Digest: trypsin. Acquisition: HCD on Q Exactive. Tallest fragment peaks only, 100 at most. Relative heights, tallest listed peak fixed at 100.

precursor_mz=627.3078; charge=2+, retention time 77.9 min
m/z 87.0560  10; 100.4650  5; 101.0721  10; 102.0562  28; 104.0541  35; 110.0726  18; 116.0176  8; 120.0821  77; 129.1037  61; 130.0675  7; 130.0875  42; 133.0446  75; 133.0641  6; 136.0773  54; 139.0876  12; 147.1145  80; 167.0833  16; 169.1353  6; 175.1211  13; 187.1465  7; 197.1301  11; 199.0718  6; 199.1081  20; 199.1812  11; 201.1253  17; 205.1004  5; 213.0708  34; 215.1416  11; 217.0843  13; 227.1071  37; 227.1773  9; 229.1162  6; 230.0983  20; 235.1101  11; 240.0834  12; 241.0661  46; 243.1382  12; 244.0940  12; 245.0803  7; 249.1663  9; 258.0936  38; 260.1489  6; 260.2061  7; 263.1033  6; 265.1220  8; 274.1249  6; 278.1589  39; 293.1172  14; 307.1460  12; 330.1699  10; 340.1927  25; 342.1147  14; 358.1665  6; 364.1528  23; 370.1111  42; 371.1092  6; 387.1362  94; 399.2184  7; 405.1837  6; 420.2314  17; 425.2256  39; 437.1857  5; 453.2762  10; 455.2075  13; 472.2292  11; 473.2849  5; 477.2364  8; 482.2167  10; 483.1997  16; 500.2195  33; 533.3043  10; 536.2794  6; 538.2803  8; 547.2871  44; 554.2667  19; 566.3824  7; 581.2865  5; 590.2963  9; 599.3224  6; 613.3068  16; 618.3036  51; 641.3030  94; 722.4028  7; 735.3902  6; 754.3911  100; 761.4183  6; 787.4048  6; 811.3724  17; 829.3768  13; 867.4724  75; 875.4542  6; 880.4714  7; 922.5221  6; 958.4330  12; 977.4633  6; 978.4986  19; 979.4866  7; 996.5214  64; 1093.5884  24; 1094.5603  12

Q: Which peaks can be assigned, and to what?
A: 147.1145 -> y1 | 278.1589 -> y2 | 425.2256 -> y3 | 554.2667 -> y4 | 641.3030 -> y5 | 754.3911 -> y6 | 867.4724 -> y7 | 996.5214 -> y8 | 547.2871 -> y9^2 | 258.0936 -> b2 | 387.1362 -> b3 | 500.2195 -> b4 | 613.3068 -> b5 | 829.3768 -> b7 | 129.1037 -> y1-18 | 130.0875 -> y1-17 | 978.4986 -> y8-18 | 979.4866 -> y8-17 | 538.2803 -> y9-18^2 | 240.0834 -> b2-18 | 482.2167 -> b4-18 | 811.3724 -> b7-18 | 958.4330 -> b8-18 | 133.0446 -> a1 | 230.0983 -> a2 | 472.2292 -> a4 | 618.3036 -> prec-18^2 | 199.0718 -> internal SE-18 | 199.1081 -> internal PE-28 | 199.1812 -> internal LI-28 | 201.1253 -> internal IS | 215.1416 -> internal EL-28 | 217.0843 -> internal SE | 227.1071 -> internal PE | 227.1773 -> internal LI | 243.1382 -> internal EL | 330.1699 -> internal ISE | 340.1927 -> internal PEL | 364.1528 -> internal SEF | 453.2762 -> internal PELI | 477.2364 -> internal ISEF | 102.0562 -> imm. E | 104.0541 -> imm. M | 120.0821 -> imm. F

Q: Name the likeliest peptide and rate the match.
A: C(+57.02)PELISEFMK [very high]

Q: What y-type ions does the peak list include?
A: y1, y2, y3, y4, y5, y6, y7, y8 and y9.

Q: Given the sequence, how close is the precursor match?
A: Computed m/z 627.2989, giving +14.2 ppm error.